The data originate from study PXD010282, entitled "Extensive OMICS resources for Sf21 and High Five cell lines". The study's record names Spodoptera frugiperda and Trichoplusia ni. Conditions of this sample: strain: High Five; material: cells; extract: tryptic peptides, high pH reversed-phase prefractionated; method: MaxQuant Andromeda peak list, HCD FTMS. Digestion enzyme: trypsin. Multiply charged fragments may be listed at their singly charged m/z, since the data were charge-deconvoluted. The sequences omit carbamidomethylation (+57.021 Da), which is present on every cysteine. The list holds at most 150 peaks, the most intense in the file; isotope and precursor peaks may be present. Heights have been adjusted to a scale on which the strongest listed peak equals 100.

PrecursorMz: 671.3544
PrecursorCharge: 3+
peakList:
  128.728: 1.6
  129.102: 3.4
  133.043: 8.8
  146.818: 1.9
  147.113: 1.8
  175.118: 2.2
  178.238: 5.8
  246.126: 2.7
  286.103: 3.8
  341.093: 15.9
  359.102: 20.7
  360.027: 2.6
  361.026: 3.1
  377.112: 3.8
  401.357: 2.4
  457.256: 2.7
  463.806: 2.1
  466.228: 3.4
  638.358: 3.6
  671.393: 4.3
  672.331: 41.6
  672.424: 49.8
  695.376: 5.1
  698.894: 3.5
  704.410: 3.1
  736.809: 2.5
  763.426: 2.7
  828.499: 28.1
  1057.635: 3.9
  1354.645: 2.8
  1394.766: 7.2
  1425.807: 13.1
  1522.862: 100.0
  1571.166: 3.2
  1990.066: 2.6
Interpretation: ESCLPGPVDTKPIISDRK (fairly confident, 90%)
Modifications: only the fixed ones
Formula: C86H146N24O29S
Precursor mass error: +0.3 ppm
Matched intensity: 52%
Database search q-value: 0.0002
Protein's organism: Trichoplusia ni
Peak assignments: 1522.862 y14+, 828.499 y7+, 359.102 b3-H2O+, 1425.807 y13+, 133.043 imm C(cam), 1057.635 y9+, 377.112 b3+, 129.102 y1-H2O+, 466.228 internal-PGPVD, 704.410 y13-H2O++, 147.113 y1+